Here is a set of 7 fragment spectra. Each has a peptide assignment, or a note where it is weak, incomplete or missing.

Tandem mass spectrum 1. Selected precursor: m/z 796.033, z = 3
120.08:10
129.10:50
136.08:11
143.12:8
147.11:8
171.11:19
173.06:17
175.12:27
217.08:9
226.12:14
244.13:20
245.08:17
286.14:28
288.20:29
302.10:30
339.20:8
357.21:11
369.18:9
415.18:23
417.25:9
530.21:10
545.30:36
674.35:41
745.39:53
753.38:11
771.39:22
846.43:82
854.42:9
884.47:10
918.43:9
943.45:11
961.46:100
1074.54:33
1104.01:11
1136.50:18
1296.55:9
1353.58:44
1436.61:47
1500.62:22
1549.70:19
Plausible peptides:
- IGDELDKIMGC[Carbamidomethyl]IDT[Phospho]AEQEIR, 99%
Calculated mass: 2385.0593 Da
Ion assignments:
a_2 143.12
b_2 171.11
int(GD) 173.06
y_1 175.12
int(DE-CO) 217.08
int(DK) 244.13
int(DE) 245.08
b_3 286.14
y_2 288.20
int(GDE) 302.10
int(LDK) 357.21
b_4 415.18
y_3 417.25
y_4 545.30
y_5 674.35
y_6 745.39
b_7-H2O 753.38
b_7 771.39
b_8 884.47
y_8-H3PO4 943.45
y_9-H2O 1136.50

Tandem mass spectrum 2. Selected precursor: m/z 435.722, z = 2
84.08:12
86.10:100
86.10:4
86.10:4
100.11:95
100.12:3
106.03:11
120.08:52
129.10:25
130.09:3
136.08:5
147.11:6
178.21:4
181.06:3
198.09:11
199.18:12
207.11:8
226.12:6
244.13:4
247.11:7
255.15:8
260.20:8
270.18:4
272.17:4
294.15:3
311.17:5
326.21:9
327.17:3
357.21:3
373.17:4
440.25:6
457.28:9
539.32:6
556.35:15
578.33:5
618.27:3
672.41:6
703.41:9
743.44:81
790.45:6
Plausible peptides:
- KDIS[Phospho]SLK, 65%
- KDISS[Phospho]LK, 30%
Positional isomers that this scan does not fully resolve.
Ion assignments (first sequence):
immonium K-NH3 84.08
immonium L/I 86.10
y_1-H2O 129.10
y_1-NH3 130.09
y_1 147.11
b_2-H2O 226.12
b_2 244.13
y_2 260.20
b_3 357.21

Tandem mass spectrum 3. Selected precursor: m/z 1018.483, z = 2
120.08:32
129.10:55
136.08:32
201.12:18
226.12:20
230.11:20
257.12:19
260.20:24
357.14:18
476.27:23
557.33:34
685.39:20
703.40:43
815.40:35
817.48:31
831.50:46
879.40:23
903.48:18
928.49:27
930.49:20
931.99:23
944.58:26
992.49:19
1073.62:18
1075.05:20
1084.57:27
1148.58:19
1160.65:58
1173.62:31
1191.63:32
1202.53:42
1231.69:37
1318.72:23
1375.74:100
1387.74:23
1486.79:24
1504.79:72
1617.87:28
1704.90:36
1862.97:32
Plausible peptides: unassigned

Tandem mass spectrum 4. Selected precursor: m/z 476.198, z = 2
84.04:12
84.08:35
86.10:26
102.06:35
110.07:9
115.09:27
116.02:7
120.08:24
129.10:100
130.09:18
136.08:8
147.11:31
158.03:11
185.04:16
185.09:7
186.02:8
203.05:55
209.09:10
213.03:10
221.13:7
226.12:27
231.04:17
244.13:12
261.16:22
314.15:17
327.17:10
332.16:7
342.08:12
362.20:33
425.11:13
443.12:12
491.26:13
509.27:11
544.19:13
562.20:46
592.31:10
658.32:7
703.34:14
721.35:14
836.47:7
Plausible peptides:
- KT[Phospho]S[Phospho]ITNK, 95%
Calculated mass: 950.3875 Da
Ion assignments:
immonium K-NH3 84.08
immonium L/I 86.10
y_1-H2O 129.10
y_1-NH3 130.09
y_1 147.11
y_2-NH3 244.13
y_2 261.16
y_3 362.20

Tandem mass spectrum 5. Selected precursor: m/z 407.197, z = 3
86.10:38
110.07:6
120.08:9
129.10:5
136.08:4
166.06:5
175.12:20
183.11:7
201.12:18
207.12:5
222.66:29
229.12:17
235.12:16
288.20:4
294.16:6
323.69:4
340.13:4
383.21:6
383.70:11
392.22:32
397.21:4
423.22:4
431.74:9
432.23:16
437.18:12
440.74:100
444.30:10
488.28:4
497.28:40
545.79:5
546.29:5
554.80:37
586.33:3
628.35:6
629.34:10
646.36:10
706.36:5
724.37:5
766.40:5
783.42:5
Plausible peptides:
- [Acetyl]-LT[Phospho]LNAIT[Phospho]IR as its M+3 isotope, 70%
- [Acetyl]-LT[Phospho]LN[Deamidated]AIT[Phospho]IR as its M+2 isotope, 25%
Either deamidation, or the instrument picked a heavier isotope.
Ion assignments (first sequence):
immonium L/I 86.10
y_1 175.12
y_3^2 235.12
y_2 288.20
y_7^3 294.16
y_7-H2O^2 431.74
y_7-NH3^2 432.23
y_7^2 440.74

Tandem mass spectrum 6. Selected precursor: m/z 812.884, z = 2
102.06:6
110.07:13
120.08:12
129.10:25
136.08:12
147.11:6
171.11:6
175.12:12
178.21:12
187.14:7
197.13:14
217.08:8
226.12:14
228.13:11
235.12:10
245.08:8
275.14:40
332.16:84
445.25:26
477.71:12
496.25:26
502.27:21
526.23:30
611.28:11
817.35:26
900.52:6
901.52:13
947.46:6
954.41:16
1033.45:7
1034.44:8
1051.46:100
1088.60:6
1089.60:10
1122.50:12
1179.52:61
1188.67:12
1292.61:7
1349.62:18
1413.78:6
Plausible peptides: unassigned

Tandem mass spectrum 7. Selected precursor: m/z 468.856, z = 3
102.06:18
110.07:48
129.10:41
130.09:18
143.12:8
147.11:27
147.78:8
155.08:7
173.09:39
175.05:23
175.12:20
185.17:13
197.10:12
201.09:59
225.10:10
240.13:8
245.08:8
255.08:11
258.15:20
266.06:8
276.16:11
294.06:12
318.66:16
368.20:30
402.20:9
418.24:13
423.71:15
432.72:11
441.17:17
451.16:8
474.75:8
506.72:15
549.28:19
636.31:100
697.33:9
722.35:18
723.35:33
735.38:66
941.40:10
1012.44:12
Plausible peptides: none found

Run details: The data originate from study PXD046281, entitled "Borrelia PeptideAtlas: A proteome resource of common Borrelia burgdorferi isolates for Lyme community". Organism: Borreliella burgdorferi.